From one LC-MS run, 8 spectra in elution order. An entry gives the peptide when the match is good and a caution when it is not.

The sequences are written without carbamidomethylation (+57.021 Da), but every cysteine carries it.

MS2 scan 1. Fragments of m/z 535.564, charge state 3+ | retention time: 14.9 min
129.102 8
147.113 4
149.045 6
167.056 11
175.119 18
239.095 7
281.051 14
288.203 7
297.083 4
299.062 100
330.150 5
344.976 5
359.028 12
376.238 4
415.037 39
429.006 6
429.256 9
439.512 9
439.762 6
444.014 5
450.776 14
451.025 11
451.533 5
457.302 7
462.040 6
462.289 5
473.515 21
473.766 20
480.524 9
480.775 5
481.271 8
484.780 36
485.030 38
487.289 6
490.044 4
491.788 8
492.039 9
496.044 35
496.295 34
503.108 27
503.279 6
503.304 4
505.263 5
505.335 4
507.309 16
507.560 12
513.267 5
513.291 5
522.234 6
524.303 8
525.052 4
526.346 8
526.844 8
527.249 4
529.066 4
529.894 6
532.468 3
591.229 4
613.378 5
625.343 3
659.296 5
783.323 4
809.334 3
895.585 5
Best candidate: (pyro)-QNNNHFAHHTCNK (90%)
Theoretical neutral mass: 1603.6699 Da; Precursor neutral mass: 1603.670 Da
Identified fragments:
129.102 8 y1-H2O
147.113 4 y1
149.045 6 ?
167.056 11 ?
175.119 18 ?
239.095 7 ?
281.051 14 ?
288.203 7 ?
297.083 4 ?
299.062 100 ?
330.150 5 y5++
344.976 5 ?
359.028 12 ?
376.238 4 ?
415.037 39 ?
429.006 6 ?
429.256 9 ?
439.512 9 ?
439.762 6 ?
444.014 5 ?
450.776 14 ?
451.025 11 ?
451.533 5 ?
457.302 7 ?
462.040 6 ?
462.289 5 ?
473.515 21 ?
473.766 20 ?
480.524 9 ?
480.775 5 ?
481.271 8 ?
484.780 36 ?
485.030 38 ?
487.289 6 ?
490.044 4 ?
491.788 8 ?
492.039 9 ?
496.044 35 ?
496.295 34 ?
503.108 27 ?
503.279 6 ?
503.304 4 ?
505.263 5 ?
505.335 4 ?
507.309 16 ?
507.560 12 ?
513.267 5 ?
513.291 5 ?
522.234 6 y4
524.303 8 ?
525.052 4 ?
526.346 8 ?
526.844 8 ?
527.249 4 ?
529.066 4 ?
529.894 6 parent-NH3+++
532.468 3 ?
591.229 4 b5
613.378 5 ?
625.343 3 ?
659.296 5 y5
783.323 4 ?
809.334 3 b7
895.585 5 ?

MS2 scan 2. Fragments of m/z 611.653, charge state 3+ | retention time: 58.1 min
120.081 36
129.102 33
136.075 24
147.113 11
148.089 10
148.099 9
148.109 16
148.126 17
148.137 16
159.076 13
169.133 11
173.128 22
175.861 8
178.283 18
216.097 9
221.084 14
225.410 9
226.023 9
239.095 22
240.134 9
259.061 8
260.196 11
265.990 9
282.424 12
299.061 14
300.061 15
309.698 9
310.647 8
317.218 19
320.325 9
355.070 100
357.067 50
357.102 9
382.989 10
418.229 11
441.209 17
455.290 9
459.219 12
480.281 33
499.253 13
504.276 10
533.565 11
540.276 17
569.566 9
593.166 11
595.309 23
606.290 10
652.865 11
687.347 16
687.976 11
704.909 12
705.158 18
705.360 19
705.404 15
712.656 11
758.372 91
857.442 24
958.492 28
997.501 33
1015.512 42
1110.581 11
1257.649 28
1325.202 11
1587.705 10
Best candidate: VGTNSVFLGTVYDYGIK (99%)
Theoretical neutral mass: 1831.9356 Da; Precursor neutral mass: 1831.937 Da
Identified fragments:
120.081 36 F immonium
129.102 33 a2
136.075 24 Y immonium
147.113 11 y1
148.089 10 ?
148.099 9 ?
148.109 16 ?
148.126 17 ?
148.137 16 ?
159.076 13 internal GT
169.133 11 ?
173.128 22 ?
175.861 8 ?
178.283 18 ?
216.097 9 internal TN
221.084 14 ?
225.410 9 ?
226.023 9 ?
239.095 22 ?
240.134 9 b3-H2O
259.061 8 ?
260.196 11 y2
265.990 9 ?
282.424 12 ?
299.061 14 ?
300.061 15 ?
309.698 9 ?
310.647 8 ?
317.218 19 y3
320.325 9 ?
355.070 100 ?
357.067 50 ?
357.102 9 ?
382.989 10 ?
418.229 11 ?
441.209 17 b5-H2O
455.290 9 ?
459.219 12 b5
480.281 33 y4
499.253 13 y9-H2O++
504.276 10 ?
533.565 11 ?
540.276 17 b6-H2O
569.566 9 ?
593.166 11 ?
595.309 23 y5
606.290 10 ?
652.865 11 ?
687.347 16 b7-H2O
687.976 11 ?
704.909 12 ?
705.158 18 ?
705.360 19 b7
705.404 15 ?
712.656 11 ?
758.372 91 y6
857.442 24 y7
958.492 28 y8
997.501 33 y9-H2O
1015.512 42 y9
1110.581 11 y10-H2O
1257.649 28 y11-H2O
1325.202 11 ?
1587.705 10 ?

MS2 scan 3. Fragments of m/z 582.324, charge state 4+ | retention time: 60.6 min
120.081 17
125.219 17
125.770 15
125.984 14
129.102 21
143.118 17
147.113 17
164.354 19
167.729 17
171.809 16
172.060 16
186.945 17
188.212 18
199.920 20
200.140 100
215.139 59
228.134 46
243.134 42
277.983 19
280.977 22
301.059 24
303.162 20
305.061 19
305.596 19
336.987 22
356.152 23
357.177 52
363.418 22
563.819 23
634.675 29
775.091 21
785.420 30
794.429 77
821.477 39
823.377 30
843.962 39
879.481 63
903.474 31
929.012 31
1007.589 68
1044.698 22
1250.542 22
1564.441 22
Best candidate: NIEIVAVNDLTHPDTLAHLLK (90%)
Theoretical neutral mass: 2325.2692 Da; Precursor neutral mass: 2325.267 Da
Identified fragments:
120.081 17 ?
125.219 17 ?
125.770 15 ?
125.984 14 ?
129.102 21 y1-H2O
143.118 17 ?
147.113 17 y1
164.354 19 ?
167.729 17 ?
171.809 16 ?
172.060 16 ?
186.945 17 ?
188.212 18 ?
199.920 20 ?
200.140 100 a2
215.139 59 internal LT
228.134 46 b2
243.134 42 internal IE
277.983 19 ?
280.977 22 ?
301.059 24 ?
303.162 20 ?
305.061 19 ?
305.596 19 ?
336.987 22 ?
356.152 23 ?
357.177 52 b3
363.418 22 ?
563.819 23 y10-H2O++
634.675 29 ?
775.091 21 ?
785.420 30 y14-H2O++
794.429 77 y14++
821.477 39 ?
823.377 30 ?
843.962 39 y15++
879.481 63 y16++
903.474 31 ?
929.012 31 y17++
1007.589 68 y9
1044.698 22 ?
1250.542 22 ?
1564.441 22 ?

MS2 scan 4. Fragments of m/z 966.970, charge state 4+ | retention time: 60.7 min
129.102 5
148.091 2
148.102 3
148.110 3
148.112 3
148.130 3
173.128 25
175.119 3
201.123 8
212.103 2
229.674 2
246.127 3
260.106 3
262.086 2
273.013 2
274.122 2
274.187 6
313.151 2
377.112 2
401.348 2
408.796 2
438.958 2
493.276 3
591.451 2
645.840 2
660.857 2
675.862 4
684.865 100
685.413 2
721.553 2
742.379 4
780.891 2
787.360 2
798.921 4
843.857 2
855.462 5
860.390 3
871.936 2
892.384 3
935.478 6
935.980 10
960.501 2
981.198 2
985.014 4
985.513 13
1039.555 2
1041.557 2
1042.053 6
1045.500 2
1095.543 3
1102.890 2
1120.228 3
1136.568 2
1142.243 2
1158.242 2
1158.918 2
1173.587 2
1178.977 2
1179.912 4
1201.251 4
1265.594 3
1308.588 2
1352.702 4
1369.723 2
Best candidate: TVEDNGM(ox)LRFEVDNM(ox)IVCLIDPNTAPLSEREVR (90%)
Theoretical neutral mass: 3863.8492 Da; Precursor neutral mass: 3863.851 Da
Identified fragments:
129.102 5 ?
148.091 2 ?
148.102 3 ?
148.110 3 ?
148.112 3 ?
148.130 3 ?
173.128 25 a2
175.119 3 y1
201.123 8 b2
212.103 2 internal PN
229.674 2 ?
246.127 3 internal CL-CO
260.106 3 internal VC
262.086 2 internal NM(ox)
273.013 2 ?
274.122 2 internal CL
274.187 6 y2
313.151 2 internal PNT
377.112 2 internal DNM(ox)
401.348 2 ?
408.796 2 ?
438.958 2 ?
493.276 3 y8++
591.451 2 ?
645.840 2 ?
660.857 2 ?
675.862 4 y12-H2O++
684.865 100 y12++
685.413 2 ?
721.553 2 ?
742.379 4 y13++
780.891 2 ?
787.360 2 ?
798.921 4 y14++
843.857 2 ?
855.462 5 y15++
860.390 3 ?
871.936 2 ?
892.384 3 b15++
935.478 6 y16++
935.980 10 y16++ isotope
960.501 2 ?
981.198 2 ?
985.014 4 y17++
985.513 13 ?
1039.555 2 y9-NH3
1041.557 2 y18++
1042.053 6 ?
1045.500 2 ?
1095.543 3 ?
1102.890 2 y28+++
1120.228 3 ?
1136.568 2 ?
1142.243 2 ?
1158.242 2 ?
1158.918 2 ?
1173.587 2 ?
1178.977 2 ?
1179.912 4 ?
1201.251 4 ?
1265.594 3 ?
1308.588 2 b11
1352.702 4 ?
1369.723 2 ?

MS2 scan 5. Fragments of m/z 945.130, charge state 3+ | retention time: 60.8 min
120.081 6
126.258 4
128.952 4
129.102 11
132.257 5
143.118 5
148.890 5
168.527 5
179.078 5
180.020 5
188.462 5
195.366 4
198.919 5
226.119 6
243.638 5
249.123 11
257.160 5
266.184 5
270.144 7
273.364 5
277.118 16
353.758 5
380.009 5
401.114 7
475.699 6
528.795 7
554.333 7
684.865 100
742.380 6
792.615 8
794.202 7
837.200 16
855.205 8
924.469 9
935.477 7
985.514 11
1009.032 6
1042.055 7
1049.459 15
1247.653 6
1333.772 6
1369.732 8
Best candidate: FEVDNM(ox)IVCLIDPNTAPLSEREVR (60%) / something else (40%)
Precursor neutral mass: 2832.368 Da
Identified fragments:
120.081 6 F immonium
126.258 4 ?
128.952 4 ?
129.102 11 ?
132.257 5 ?
143.118 5 ?
148.890 5 ?
168.527 5 ?
179.078 5 ?
180.020 5 ?
188.462 5 ?
195.366 4 ?
198.919 5 ?
226.119 6 ?
243.638 5 ?
249.123 11 a2
257.160 5 y2-NH3
266.184 5 ?
270.144 7 internal TAP
273.364 5 ?
277.118 16 b2
353.758 5 ?
380.009 5 ?
401.114 7 ?
475.699 6 ?
528.795 7 y9++
554.333 7 ?
684.865 100 y12++
742.380 6 y13++
792.615 8 ?
794.202 7 ?
837.200 16 ?
855.205 8 ?
924.469 9 ?
935.477 7 y16++
985.514 11 ?
1009.032 6 ?
1042.055 7 ?
1049.459 15 ?
1247.653 6 ?
1333.772 6 ?
1369.732 8 ?

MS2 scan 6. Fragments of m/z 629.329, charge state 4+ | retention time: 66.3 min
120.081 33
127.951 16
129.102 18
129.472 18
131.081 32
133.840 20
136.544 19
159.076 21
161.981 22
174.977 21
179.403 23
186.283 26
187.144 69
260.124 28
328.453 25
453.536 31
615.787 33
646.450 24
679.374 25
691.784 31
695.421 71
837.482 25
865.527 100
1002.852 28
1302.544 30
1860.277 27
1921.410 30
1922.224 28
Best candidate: SATITIGEDKMEEMIGIAVQHLK (60%) / something else (40%)
Precursor neutral mass: 2513.287 Da
Identified fragments:
120.081 33 ?
127.951 16 ?
129.102 18 y1-H2O
129.472 18 ?
131.081 32 a2
133.840 20 ?
136.544 19 ?
159.076 21 b2
161.981 22 ?
174.977 21 ?
179.403 23 ?
186.283 26 ?
187.144 69 ?
260.124 28 b3
328.453 25 ?
453.536 31 ?
615.787 33 ?
646.450 24 ?
679.374 25 ?
691.784 31 ?
695.421 71 y6
837.482 25 ?
865.527 100 y8
1002.852 28 ?
1302.544 30 ?
1860.277 27 ?
1921.410 30 ?
1922.224 28 ?

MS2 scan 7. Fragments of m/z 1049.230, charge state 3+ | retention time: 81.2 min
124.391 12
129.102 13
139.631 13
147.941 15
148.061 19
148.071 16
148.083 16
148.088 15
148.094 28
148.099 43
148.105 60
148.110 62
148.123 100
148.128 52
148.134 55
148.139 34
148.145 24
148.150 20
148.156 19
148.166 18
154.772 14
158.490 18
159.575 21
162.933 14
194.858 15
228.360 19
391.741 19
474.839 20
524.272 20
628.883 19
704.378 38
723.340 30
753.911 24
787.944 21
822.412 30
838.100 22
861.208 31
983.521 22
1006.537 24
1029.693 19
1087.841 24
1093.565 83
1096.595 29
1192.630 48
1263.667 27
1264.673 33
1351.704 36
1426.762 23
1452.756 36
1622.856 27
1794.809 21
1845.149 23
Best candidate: VKVENVNAELLESVAVTSAVSALVQQYER (90%)
Theoretical neutral mass: 3144.6667 Da; Precursor neutral mass: 3144.668 Da
Identified fragments:
124.391 12 ?
129.102 13 ?
139.631 13 ?
147.941 15 ?
148.061 19 ?
148.071 16 ?
148.083 16 ?
148.088 15 ?
148.094 28 ?
148.099 43 ?
148.105 60 ?
148.110 62 ?
148.123 100 ?
148.128 52 ?
148.134 55 ?
148.139 34 ?
148.145 24 ?
148.150 20 ?
148.156 19 ?
148.166 18 ?
154.772 14 ?
158.490 18 ?
159.575 21 ?
162.933 14 ?
194.858 15 ?
228.360 19 ?
391.741 19 ?
474.839 20 ?
524.272 20 ?
628.883 19 ?
704.378 38 b13-H2O++
723.340 30 y5
753.911 24 b14-H2O++
787.944 21 ?
822.412 30 y6
838.100 22 ?
861.208 31 ?
983.521 22 b9
1006.537 24 y8
1029.693 19 ?
1087.841 24 ?
1093.565 83 y9
1096.595 29 b10
1192.630 48 y10
1263.667 27 y11
1264.673 33 y11 isotope
1351.704 36 ?
1426.762 23 ?
1452.756 36 ?
1622.856 27 ?
1794.809 21 ?
1845.149 23 ?

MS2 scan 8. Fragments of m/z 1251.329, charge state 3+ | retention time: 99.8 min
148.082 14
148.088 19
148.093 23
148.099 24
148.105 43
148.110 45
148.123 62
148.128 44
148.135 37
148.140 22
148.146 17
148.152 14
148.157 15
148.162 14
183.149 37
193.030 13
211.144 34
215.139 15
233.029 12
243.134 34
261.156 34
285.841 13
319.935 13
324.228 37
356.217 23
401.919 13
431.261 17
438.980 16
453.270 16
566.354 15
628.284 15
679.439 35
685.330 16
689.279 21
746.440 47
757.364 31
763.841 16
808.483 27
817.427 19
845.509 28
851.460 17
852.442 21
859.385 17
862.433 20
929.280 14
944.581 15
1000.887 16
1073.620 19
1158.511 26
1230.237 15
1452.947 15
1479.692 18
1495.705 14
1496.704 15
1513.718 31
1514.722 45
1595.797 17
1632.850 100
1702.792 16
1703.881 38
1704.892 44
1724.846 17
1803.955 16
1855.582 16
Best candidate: EILPLLEGSM(ox)ENGNPLLIVAPDFAEEVVTTLAVNK (90%)
Theoretical neutral mass: 3750.9641 Da; Precursor neutral mass: 3750.965 Da
Identified fragments:
148.082 14 ?
148.088 19 ?
148.093 23 ?
148.099 24 ?
148.105 43 ?
148.110 45 ?
148.123 62 ?
148.128 44 ?
148.135 37 ?
148.140 22 ?
148.146 17 ?
148.152 14 ?
148.157 15 ?
148.162 14 ?
183.149 37 ?
193.030 13 ?
211.144 34 ?
215.139 15 a2
233.029 12 ?
243.134 34 b2
261.156 34 y2
285.841 13 ?
319.935 13 ?
324.228 37 internal ILP
356.217 23 b3
401.919 13 ?
431.261 17 y4
438.980 16 ?
453.270 16 b4
566.354 15 b5
628.284 15 ?
679.439 35 b6
685.330 16 ?
689.279 21 internal PDFAEE
746.440 47 y7
757.364 31 ?
763.841 16 ?
808.483 27 b7
817.427 19 ?
845.509 28 y8
851.460 17 ?
852.442 21 y16++
859.385 17 ?
862.433 20 ?
929.280 14 ?
944.581 15 y9
1000.887 16 ?
1073.620 19 y10
1158.511 26 ?
1230.237 15 ?
1452.947 15 ?
1479.692 18 ?
1495.705 14 b14-H2O
1496.704 15 b14-NH3
1513.718 31 b14
1514.722 45 b14 isotope
1595.797 17 ?
1632.850 100 y15
1702.792 16 ?
1703.881 38 y16
1704.892 44 y16 isotope
1724.846 17 ?
1803.955 16 ?
1855.582 16 ?

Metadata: Enzyme used for proteolysis: trypsin. The peptides were measured on Q Exactive.